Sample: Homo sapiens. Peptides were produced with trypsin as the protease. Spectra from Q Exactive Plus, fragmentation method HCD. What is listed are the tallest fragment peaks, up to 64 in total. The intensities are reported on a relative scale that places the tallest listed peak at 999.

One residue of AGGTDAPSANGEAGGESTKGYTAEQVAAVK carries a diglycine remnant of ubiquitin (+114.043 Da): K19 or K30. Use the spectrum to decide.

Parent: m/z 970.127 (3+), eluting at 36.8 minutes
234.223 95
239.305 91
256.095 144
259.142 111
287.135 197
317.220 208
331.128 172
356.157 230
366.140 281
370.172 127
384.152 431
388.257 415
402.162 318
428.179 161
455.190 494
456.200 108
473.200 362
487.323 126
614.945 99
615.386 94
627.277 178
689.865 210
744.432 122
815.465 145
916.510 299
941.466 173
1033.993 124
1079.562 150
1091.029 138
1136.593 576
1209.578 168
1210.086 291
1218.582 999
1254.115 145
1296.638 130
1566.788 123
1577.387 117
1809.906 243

Looking at y4+ at 388.257, y9+ at 916.510 and y11+ at 1136.593, the match is with K19, not with K30. Site: K19. Peptide: AGGTDAPSANGEAGGESTK[GG]GYTAEQVAAVK.

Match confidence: almost certain, 99%
Ions assigned: [(259.142, "a4+"), (287.135, "b4+"), (317.220, "y3+"), (331.128, "internal-GGTD"), (370.172, "internal-PSAN"), (384.152, "b5-H2O+"), (388.257, "y4+"), (402.162, "b5+"), (455.190, "b6-H2O+"), (473.200, "b6+"), (487.323, "y5+"), (615.386, "y6+"), (689.865, "y12++"), (744.432, "y7+"), (815.465, "y8+"), (916.510, "y9+"), (1033.993, "y20++"), (1079.562, "y10+"), (1091.029, "y21++"), (1136.593, "y11+"), (1209.578, "y24-H2O++"), (1210.086, "y24-NH3++"), (1218.582, "y24++"), (1254.115, "y25++"), (1566.788, "y14+"), (1809.906, "y17+")]